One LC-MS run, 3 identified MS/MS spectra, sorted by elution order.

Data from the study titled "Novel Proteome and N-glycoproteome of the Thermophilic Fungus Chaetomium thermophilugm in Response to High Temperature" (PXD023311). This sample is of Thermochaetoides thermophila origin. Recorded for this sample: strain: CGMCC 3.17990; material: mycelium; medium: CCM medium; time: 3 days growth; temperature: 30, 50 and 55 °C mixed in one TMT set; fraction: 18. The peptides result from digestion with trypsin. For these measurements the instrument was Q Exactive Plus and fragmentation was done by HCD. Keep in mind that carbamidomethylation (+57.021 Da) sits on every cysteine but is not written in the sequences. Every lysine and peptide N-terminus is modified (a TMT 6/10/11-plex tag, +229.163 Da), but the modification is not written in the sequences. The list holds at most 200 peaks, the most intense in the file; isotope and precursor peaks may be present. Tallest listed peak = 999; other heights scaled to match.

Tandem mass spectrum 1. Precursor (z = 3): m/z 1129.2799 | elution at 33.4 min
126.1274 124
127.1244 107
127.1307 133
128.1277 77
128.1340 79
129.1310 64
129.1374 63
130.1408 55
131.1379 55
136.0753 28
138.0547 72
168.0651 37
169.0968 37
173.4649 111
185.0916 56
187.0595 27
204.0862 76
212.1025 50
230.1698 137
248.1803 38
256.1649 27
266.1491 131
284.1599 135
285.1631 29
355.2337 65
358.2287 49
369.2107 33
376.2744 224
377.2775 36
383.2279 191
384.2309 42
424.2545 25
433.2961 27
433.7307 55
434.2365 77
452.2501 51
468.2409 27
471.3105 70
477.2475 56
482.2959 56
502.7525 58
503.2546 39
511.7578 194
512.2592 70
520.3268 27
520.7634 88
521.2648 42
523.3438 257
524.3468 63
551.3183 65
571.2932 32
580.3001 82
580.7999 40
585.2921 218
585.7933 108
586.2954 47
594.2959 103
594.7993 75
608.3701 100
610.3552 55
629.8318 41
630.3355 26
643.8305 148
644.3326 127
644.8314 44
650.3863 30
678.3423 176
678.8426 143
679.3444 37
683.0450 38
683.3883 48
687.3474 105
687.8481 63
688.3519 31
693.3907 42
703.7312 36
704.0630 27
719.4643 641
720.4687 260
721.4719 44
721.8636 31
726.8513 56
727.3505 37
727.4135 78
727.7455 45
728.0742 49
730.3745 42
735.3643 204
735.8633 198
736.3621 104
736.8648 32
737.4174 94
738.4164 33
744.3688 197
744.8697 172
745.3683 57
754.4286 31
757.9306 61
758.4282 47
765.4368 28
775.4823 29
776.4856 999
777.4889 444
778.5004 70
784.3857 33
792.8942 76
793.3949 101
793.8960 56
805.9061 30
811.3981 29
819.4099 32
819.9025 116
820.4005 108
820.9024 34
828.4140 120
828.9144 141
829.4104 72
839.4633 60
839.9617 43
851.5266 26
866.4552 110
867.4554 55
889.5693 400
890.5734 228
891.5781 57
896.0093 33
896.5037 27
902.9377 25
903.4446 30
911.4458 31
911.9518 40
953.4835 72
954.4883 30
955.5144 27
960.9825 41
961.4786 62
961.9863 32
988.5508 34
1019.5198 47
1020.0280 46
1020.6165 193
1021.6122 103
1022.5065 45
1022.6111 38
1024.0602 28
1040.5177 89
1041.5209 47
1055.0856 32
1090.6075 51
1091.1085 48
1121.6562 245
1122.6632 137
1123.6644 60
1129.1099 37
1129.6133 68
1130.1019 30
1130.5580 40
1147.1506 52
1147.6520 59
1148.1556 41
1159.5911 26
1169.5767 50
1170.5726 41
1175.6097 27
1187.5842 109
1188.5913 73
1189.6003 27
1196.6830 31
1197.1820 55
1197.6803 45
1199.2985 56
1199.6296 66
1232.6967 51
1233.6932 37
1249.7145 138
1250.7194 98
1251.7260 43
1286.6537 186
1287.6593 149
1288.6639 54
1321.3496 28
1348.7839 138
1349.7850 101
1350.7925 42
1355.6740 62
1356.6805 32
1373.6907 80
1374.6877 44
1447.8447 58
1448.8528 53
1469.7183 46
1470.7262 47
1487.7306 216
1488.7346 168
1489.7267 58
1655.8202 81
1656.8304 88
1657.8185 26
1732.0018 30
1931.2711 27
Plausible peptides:
* QLHEESSFVSNPAPSVVVQTMLGPVFK (confident, 99%)
Explained peaks:
y5	776.4856
y4	719.4643
y5+i	777.4889
y6	889.5693
y4+i	720.4687
y2	523.3438
y8	1121.6562
y6+i	890.5734
y1	376.2744
b8-H2O(2+)	585.2921
b11	1487.7306
b11-H2O(2+)	735.3643
b11-H2O(2+)+i	735.8633
b11(2+)	744.3688
b7-H2O(2+)	511.7578
y7	1020.6165
int PSVV	383.2279
b9	1286.6537
b10-H2O(2+)	678.3423
b11(2+)+i	744.8697
b11+i	1488.7346
b9+i	1287.6593
b9(2+)	643.8305
b10-H2O(2+)+i	678.8426
b13(2+)+i	828.9144
y9	1249.7145
y10	1348.7839
tag ion	230.1698
y8+i	1122.6632
int PSV	284.1599
reporter ion	127.1307
int PAP	266.1491
b9(2+)+i	644.3326
reporter ion	126.1274
b13(2+)	828.4140
b13-NH3(2+)	819.9025
b5	866.4552
b8	1187.5842
b8-H2O(2+)+i	585.7933
b13-NH3(2+)+i	820.4005
reporter ion	127.1244
b10(2+)	687.3474
b11-H2O(2+)+2i	736.3621
y7+i	1021.6122
b8(2+)	594.2959
y10+i	1349.7850
b12(2+)+i	793.3949
b3	608.3701
y9+i	1250.7194
b4	737.4174
b7	1040.5177
b7(2+)	520.7634
b13+i	1656.8304
b13	1655.8202
b10	1373.6907
reporter ion	128.1340
reporter ion	128.1277
b12(2+)	792.8942
b8(2+)+i	594.7993
b8+i	1188.5913
b6	953.4835
b13(2+)+2i	829.4104
b2	471.3105
b7-H2O(2+)+i	512.2592
int PAPSVV	551.3183
reporter ion	129.1310
b10(2+)+i	687.8481
reporter ion	129.1374
y2+i	524.3468
b16-NH3(2+)	961.4786
b10-H2O	1355.6740
y8+2i	1123.6644
b11+2i	1489.7267
y11	1447.8447
y6+2i	891.5781
b11(2+)+2i	745.3683
int PS	185.0916
b6(2+)	477.2475
int PSVVV	482.2959
b12(2+)+2i	793.8960
b5+i	867.4554
reporter ion	131.1379
b5(2+)	433.7307
reporter ion	130.1408
int PSVVVQ	610.3552
b9+2i	1288.6639
y11+i	1448.8528
y9-NH3	1232.6967
int PAPSV	452.2501
b8-H2O	1169.5767
int NP	212.1025
b1	358.2287
b7+i	1041.5209
b17(2+)	1019.5198
b8-H2O(2+)+2i	586.2954
b11-H2O+i	1470.7262
b17(2+)+i	1020.0280
b11-H2O	1469.7183
b7-H2O	1022.5065
y4+2i	721.4719
b10+i	1374.6877
b9(2+)+2i	644.8314
y9+2i	1251.7260
int PSVV+i	384.2309
y10+2i	1350.7925
b7(2+)+i	521.2648
b8-H2O+i	1170.5726
b16-H2O(2+)	960.9825
b15-H2O(2+)+i	911.9518
y7+2i	1022.6111
int PA	169.0968
b10-H2O(2+)+2i	679.3444
y9-NH3+i	1233.6932
y1+i	377.2775
b13-NH3(2+)+2i	820.9024
b12-NH3(2+)	784.3857
b4(2+)	369.2107
b4+i	738.4164
b10-H2O+i	1356.6805
b11-H2O(2+)+3i	736.8648
b16-NH3(2+)+i	961.9863
b13-H2O(2+)	819.4099
b15-H2O(2+)	911.4458
b10(2+)+2i	688.3519
b6+i	954.4883
int PSV+i	285.1631
b6-H2O(2+)	468.2409
b8+2i	1189.6003
a8	1159.5911

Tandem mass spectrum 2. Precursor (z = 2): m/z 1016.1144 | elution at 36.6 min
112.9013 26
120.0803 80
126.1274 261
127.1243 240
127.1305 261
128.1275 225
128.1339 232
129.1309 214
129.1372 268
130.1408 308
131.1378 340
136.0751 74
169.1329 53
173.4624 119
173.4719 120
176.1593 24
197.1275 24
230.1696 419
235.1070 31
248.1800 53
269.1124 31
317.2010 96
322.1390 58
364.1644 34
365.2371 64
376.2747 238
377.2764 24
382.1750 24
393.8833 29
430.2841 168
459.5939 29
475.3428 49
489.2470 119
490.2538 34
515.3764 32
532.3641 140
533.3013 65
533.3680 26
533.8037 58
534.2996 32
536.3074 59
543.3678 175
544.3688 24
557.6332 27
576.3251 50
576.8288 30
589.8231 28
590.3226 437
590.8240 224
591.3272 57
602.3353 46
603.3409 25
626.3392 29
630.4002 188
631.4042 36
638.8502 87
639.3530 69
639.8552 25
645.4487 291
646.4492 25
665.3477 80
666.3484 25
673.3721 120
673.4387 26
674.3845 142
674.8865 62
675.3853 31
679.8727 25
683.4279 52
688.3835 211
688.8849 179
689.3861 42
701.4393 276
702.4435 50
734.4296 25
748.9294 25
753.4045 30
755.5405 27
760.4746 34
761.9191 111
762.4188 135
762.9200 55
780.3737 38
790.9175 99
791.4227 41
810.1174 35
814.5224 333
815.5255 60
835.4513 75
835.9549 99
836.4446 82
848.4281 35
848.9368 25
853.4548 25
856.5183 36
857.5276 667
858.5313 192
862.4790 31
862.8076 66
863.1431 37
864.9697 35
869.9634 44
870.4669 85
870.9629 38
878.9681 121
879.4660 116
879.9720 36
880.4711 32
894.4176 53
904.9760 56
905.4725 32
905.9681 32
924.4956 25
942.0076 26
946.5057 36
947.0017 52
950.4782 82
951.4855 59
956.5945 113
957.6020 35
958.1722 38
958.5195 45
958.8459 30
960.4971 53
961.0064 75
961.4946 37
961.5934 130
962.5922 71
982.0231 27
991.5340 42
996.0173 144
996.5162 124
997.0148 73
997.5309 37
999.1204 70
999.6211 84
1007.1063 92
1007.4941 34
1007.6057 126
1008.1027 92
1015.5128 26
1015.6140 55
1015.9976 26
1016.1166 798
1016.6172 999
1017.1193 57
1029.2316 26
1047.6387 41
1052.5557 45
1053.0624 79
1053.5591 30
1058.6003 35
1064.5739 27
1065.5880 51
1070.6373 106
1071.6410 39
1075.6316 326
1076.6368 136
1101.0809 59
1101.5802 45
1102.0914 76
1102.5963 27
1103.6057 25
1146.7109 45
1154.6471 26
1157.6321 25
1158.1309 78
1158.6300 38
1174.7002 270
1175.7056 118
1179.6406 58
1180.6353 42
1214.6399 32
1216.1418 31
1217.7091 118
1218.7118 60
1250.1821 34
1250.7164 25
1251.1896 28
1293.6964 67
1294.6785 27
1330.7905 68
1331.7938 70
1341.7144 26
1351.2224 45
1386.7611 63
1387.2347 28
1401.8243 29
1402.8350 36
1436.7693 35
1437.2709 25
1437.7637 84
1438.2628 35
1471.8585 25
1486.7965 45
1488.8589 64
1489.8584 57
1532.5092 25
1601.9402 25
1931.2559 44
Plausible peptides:
* SLLSALFNVPDLGVK (confident, 99%)
Explained peaks:
prec(2+)+i	1016.6172
prec(2+)	1016.1166
y6	857.5276
tag ion	230.1696
reporter ion	131.1378
b6	814.5224
b8	1075.6316
reporter ion	130.1408
y4	645.4487
b5	701.4393
b9	1174.7002
reporter ion	129.1372
reporter ion	127.1305
reporter ion	126.1274
reporter ion	127.1243
y1	376.2747
reporter ion	128.1339
reporter ion	128.1275
reporter ion	129.1309
y6+i	858.5313
b4	630.4002
b3	543.3678
b2	430.2841
y3	532.3641
b8+i	1076.6368
b7	961.5934
prec-NH3(2+)	1007.6057
b9+i	1175.7056
y9	1217.7091
y7	956.5945
y8	1070.6373
b1	317.2010
prec-H2O(2+)	1007.1063
prec-NH3(2+)+i	1008.1027
imm(F)	120.0803
b7+i	962.5922
y10+i	1331.7938
y10	1330.7905
y12	1488.8589
y9+i	1218.7118
b6+i	815.5255
y12+i	1489.8584
prec(2+)+2i	1017.1193
int VP-CO	169.1329
b5-H2O	683.4279
b5+i	702.4435
y2	475.3428
a9	1146.7109
a8	1047.6387
y8+i	1071.6410
y11+i	1402.8350
b4+i	631.4042
b8-NH3	1058.6003
y7+i	957.6020
y5	760.4746
a3	515.3764
y11	1401.8243
a5	673.4387
y3+i	533.3680
y4+i	646.4492
y13	1601.9402
int VP	197.1275
b3+i	544.3688
y1+i	377.2764

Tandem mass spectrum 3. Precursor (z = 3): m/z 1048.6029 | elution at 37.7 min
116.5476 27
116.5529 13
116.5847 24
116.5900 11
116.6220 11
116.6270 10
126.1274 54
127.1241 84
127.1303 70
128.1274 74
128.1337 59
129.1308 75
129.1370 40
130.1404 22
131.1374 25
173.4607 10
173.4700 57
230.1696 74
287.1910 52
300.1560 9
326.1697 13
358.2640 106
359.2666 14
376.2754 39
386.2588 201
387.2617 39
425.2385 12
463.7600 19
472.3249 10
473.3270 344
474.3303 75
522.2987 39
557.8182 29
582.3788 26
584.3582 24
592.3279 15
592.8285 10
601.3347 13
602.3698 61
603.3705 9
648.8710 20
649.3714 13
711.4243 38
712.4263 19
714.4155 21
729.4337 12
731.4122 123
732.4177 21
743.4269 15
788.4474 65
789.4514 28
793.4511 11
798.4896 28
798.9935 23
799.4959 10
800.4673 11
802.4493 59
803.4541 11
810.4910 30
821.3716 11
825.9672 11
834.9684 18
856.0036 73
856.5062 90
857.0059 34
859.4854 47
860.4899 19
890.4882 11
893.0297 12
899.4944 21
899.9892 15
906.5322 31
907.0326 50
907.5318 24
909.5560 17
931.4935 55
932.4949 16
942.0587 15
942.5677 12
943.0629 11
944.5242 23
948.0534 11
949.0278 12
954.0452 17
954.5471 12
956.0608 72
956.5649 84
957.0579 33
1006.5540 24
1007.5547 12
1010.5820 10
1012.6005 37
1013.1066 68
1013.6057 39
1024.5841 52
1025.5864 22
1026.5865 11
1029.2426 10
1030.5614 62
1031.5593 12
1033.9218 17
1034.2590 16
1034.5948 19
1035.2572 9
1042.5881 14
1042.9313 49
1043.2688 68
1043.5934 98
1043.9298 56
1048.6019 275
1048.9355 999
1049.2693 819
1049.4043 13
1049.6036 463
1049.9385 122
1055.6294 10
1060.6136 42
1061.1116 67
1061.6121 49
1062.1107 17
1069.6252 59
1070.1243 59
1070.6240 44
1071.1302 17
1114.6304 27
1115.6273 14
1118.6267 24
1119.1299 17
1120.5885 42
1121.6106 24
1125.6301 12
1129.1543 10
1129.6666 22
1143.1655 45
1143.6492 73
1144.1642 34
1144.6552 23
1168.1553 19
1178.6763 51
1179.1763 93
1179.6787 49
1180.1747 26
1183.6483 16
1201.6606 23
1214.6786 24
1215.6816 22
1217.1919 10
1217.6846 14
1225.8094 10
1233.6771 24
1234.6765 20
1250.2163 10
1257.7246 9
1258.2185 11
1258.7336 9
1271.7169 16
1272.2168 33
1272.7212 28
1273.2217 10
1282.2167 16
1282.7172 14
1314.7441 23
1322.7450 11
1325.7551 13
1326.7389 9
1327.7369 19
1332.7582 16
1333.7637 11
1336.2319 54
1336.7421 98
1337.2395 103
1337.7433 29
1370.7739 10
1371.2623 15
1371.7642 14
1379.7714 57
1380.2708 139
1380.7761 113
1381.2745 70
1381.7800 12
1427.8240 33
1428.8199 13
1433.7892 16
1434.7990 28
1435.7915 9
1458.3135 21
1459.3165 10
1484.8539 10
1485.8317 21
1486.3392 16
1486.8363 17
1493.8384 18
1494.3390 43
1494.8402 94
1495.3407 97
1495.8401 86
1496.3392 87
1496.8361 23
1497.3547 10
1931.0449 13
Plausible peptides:
* GVPVEVVDTIKDTVINFAWEPK (confident, 99%)
Explained peaks:
prec(3+)+i	1048.9355
prec(3+)+2i	1049.2693
prec(3+)+3i	1049.6036
y2	473.3270
prec(3+)	1048.6019
b2	386.2588
y20(2+)+i	1380.2708
y20(2+)+2i	1380.7761
a2	358.2640
b20(2+)+2i	1337.2395
b20(2+)+i	1336.7421
b18(2+)+i	1179.1763
b12(2+)+i	856.5062
reporter ion	127.1241
b14(2+)+i	956.5649
reporter ion	129.1308
y2+i	474.3303
tag ion	230.1696
reporter ion	128.1274
b12(2+)	856.0036
b14(2+)	956.0608
y20(2+)+3i	1381.2745
reporter ion	127.1303
prec-NH3(3+)+i	1043.2688
b15(2+)+i	1013.1066
b16-NH3(2+)	1061.1116
y4	788.4474
y3	602.3698
b16(2+)+i	1070.1243
b16(2+)	1069.6252
reporter ion	128.1337
y20(2+)	1379.7714
b20(2+)	1336.2319
reporter ion	126.1274
b8	1024.5841
b1	287.1910
b18(2+)	1178.6763
b13(2+)+i	907.0326
prec-NH3(3+)	1042.9313
b18(2+)+2i	1179.6787
b16-NH3(2+)+i	1061.6121
y5	859.4854
b17(2+)	1143.1655
b16(2+)+2i	1070.6240
y14(2+)	1060.6136
y7	1120.5885
reporter ion	129.1370
b15(2+)+2i	1013.6057
y1	376.2754
b2+i	387.2617
b5	711.4243
b15(2+)	1012.6005
b12(2+)+2i	857.0059
b19(2+)+i	1272.2168
b13(2+)	906.5322
b6	810.4910
b20(2+)+3i	1337.7433
b11(2+)	798.4896
y4+i	789.4514
b19(2+)+2i	1272.7212
b4	582.3788
b18(2+)+3i	1180.1747
reporter ion	131.1374
b13(2+)+2i	907.5318
y6	1006.5540
y8	1233.6771
y3-H2O	584.3582
y9-H2O	1314.7441
b11(2+)+i	798.9935
b8+i	1025.5864
reporter ion	130.1404
y8+i	1234.6765
b5+i	712.4263
y5+i	860.4899
b16(2+)+3i	1071.1302
b7	909.5560
b16-NH3(2+)+2i	1062.1107
b19(2+)	1271.7169
y9	1332.7582
y10	1433.7892
y17(2+)+i	1217.6846
a2+i	359.2666
prec-H2O(3+)	1042.5881
int PVE	326.1697
b9	1125.6301
y6+i	1007.5547
int VPVE	425.2385
b8+2i	1026.5865
y9+i	1333.7637
b11(2+)+2i	799.4959
y17(2+)	1217.1919
y20-H2O(2+)	1370.7739
b19(2+)+3i	1273.2217
y3+i	603.3705